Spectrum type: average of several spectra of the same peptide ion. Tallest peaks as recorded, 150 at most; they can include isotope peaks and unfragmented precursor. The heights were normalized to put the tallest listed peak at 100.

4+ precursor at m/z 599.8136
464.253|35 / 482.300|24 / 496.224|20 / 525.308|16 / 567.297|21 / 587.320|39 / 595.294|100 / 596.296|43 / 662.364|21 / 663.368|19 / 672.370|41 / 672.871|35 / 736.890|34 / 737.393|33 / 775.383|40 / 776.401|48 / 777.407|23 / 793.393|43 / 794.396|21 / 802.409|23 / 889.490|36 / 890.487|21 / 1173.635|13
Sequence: VHGVAMPTMEGIANVLNHIGAHK
Confidence in the match: 90%
Not ruled out: none found
Mods: none
Formula: C104H170N32O29S2
Monoisotopic mass: 2395.2253 Da
Bond coverage: 10 of 22
Peak annotations: 525.31 y5, 662.36 y6 +H, 776.40 y7 +N, 889.49 y8 +L, 1173.64 y11 +ANV, 587.32 y11 2+, 672.37 y13 2+ +GI, 736.89 y14 2+ +E, 802.41 y15 2+ +M, 464.25 b5, 595.29 b6 +M, 793.39 b8 +PT, 775.38 b8-H2O, 567.30 a6, 596.30 b6 iso1, 672.87 y13 2+ iso1, 737.39 y14 2+ iso1, 777.41 y7 iso1, 794.40 b8 iso1, 890.49 y8 iso1

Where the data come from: Sample source (organism): Zea mays. Fragment ions were generated by CID.